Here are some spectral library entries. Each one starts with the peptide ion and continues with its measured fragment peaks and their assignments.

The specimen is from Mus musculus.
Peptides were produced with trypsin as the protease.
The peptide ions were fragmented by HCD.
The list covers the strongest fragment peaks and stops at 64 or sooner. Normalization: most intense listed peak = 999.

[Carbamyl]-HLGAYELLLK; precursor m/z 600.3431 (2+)
[1019.61,291] [y9]
[971.52,119]
[906.53,686] [y8]
[902.48,53]
[897.48,212]
[858.43,236]
[849.51,103] [y7]
[827.40,109] [b7]
[810.38,287]
[784.40,230]
[778.47,129] [y6]
[745.35,202]
[714.32,142] [b6]
[697.29,460]
[671.31,164]
[660.38,154]
[647.34,232]
[630.32,999]
[619.34,105]
[602.32,54]
[591.83,53] [p-NH3^2+]
[578.84,244]
[568.25,54]
[534.25,284]
[513.31,150]
[486.36,147] [y4]
[484.22,133]
[462.24,221]
[422.21,52] [b4]
[421.17,97] [internal GAYE]
[405.19,203]
[400.23,90]
[373.28,143] [y3]
[355.18,50]
[342.20,159]
[334.15,262]
[329.19,160]
[294.16,183] [b2]
[293.11,116]
[284.12,115]
[260.20,346] [y2]
[258.14,56]
[251.15,404]
[249.13,245]
[242.15,54] [internal LGA]
[229.12,716]
[228.13,133]
[227.18,142]
[223.16,487]
[201.12,958]
[199.18,222]
[181.07,826] [b1]
[175.12,193]
[171.15,187]
[169.10,51]
[159.09,59]
[153.08,641] [a1]
[147.11,487] [y1]
[143.12,81]
[136.08,262] [imm. Y]
[130.09,375] [y1-NH3]
[129.10,433] [y1-H2O]
[120.08,320]
[110.07,912] [imm. H]
Estimated probability: 0.90

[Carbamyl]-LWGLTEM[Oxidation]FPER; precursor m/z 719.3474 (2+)
[1281.60,50] [y10]
[1217.60,103] [y10-CH4SO]
[1095.51,501] [y9]
[1077.50,42] [y9-H2O]
[1038.49,153] [y8]
[1031.52,593] [y9-CH4SO]
[974.49,164] [y8-CH4SO]
[925.41,474] [y7]
[861.41,494] [y7-CH4SO]
[824.36,191] [y6]
[760.36,169] [y6-CH4SO]
[695.32,121] [y5]
[641.34,109]
[631.32,143] [y5-CH4SO]
[548.28,165] [y4]
[534.32,42]
[532.34,156]
[401.22,202] [y3]
[400.20,253] [b3]
[389.18,105]
[384.19,54] [y3-NH3]
[378.24,50]
[358.16,37]
[357.19,179] [internal WGL]
[343.18,178] [b2]
[341.24,39]
[327.23,99]
[324.27,34]
[323.23,65]
[309.22,42]
[307.24,201]
[306.21,36]
[305.68,38]
[300.17,63]
[283.14,115]
[272.18,53]
[260.20,38]
[244.11,201] [internal WG]
[229.12,62]
[227.08,59]
[226.20,48]
[216.10,33]
[201.12,110]
[197.13,37]
[187.15,46]
[187.09,63]
[175.12,135] [y1]
[172.13,120]
[171.15,526]
[170.12,233]
[159.09,999] [imm. W]
[158.12,37]
[157.13,173]
[157.10,207] [b1]
[156.10,35]
[154.12,329]
[141.10,105]
[140.11,102]
[133.09,151]
[130.07,138]
[129.10,290] [a1]
[120.08,40] [imm. F]
[101.07,39]
[100.46,37]
Estimated probability: 0.85

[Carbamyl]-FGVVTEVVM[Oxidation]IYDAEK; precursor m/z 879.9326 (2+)
[1412.71,82] [y12]
[1313.62,93] [y11]
[1249.63,271] [y11-CH4SO]
[1083.54,96] [y9]
[1019.53,62]
[984.47,227] [y8]
[920.47,62] [y8-CH4SO]
[885.40,82] [y7]
[821.40,80] [y7-CH4SO]
[738.37,71] [y6]
[721.38,437]
[707.37,239]
[693.35,890]
[658.32,63] [b6-H2O]
[625.28,91] [y5]
[568.27,211]
[554.25,578]
[548.28,92]
[540.23,154]
[534.26,512]
[533.26,62] [y9-H2O^2+]
[520.25,249]
[506.23,390]
[494.36,115]
[480.34,82]
[466.33,66]
[462.22,111] [y4]
[446.24,196] [b4]
[395.16,466]
[381.15,479]
[367.13,363]
[353.12,62]
[349.21,65]
[347.19,89] [y3]
[347.17,713] [b3]
[341.24,486]
[339.23,99]
[327.23,285]
[324.26,70]
[323.23,250]
[319.18,376] [a3]
[313.21,66]
[309.22,68]
[307.24,840]
[295.20,76]
[294.24,68]
[293.22,376]
[290.21,62]
[248.10,547] [b2]
[225.65,195]
[205.10,78]
[191.08,120] [b1]
[172.13,73]
[171.15,999]
[170.12,108]
[163.09,84] [a1]
[157.13,262]
[154.12,711]
[143.12,66]
[140.11,98]
[133.09,444]
[120.08,63] [imm. F]
[113.69,62]
[103.08,72]
Estimated probability: 0.90